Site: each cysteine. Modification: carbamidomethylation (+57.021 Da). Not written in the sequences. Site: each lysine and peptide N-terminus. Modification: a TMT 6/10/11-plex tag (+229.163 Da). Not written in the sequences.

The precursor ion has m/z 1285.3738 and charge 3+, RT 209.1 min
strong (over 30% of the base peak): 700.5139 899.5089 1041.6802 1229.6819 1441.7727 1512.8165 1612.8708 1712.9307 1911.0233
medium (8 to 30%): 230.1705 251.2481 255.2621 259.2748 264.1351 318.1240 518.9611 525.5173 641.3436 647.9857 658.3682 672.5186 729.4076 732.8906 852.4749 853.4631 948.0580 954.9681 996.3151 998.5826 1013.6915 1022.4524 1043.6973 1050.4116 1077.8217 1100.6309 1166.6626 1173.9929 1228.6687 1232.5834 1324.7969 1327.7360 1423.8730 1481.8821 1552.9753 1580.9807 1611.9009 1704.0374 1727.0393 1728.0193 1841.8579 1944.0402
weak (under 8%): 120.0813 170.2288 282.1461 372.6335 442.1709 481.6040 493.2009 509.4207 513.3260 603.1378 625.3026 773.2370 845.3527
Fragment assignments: 658.3682 is y5; 729.4076 is y6; 899.5089 is y8; 998.5826 is y9; 1228.6687 is y11; 1327.7360 is y12; 1441.7727 is y13; 1512.8165 is y14; 1611.9009 is y15; 1712.9307 is y16; 1911.0233 is y18; 700.5139 is b2; 1041.6802 is b5; 1324.7969 is b8; 1423.8730 is b9; 1727.0393 is b12; 318.1240 is y2-17; 641.3436 is y5-17; 672.5186 is a2; 1013.6915 is a5; 120.0813 is F immonium; 230.1705 is cleaved tag
Candidate sequences:
- LKPPFPADVGVFGCPTTVANVETVAVAPIICR (prob. 99%)
Mass error: -1.1 ppm
Backbone bonds with an ion: 16 of 31
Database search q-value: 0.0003
From protein: NADH dehydrogenase [ubiquinone] flavoprotein 1, mitochondrial (MGAL_10B050832, A0A8B6BFI3)
Position in protein: 230-261
Protein's organism: Mytilus galloprovincialis
Measured neutral mass: 3853.100 Da

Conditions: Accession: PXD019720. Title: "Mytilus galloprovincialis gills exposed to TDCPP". The sample under study is from Mytilus galloprovincialis. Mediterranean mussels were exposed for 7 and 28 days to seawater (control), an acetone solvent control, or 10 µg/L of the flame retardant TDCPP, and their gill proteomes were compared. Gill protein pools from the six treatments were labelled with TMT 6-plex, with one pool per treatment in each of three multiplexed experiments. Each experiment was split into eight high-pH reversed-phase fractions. Experimental condition: run type: fraction series; material: gills; mixed conditions: control, solvent control (acetone) and TDCPP 10 µg/L at 7 and 28 days; extract: high pH reversed-phase peptide fraction; fraction: fraction 8. Protein cleavage by trypsin. Data acquired on LTQ Orbitrap Elite.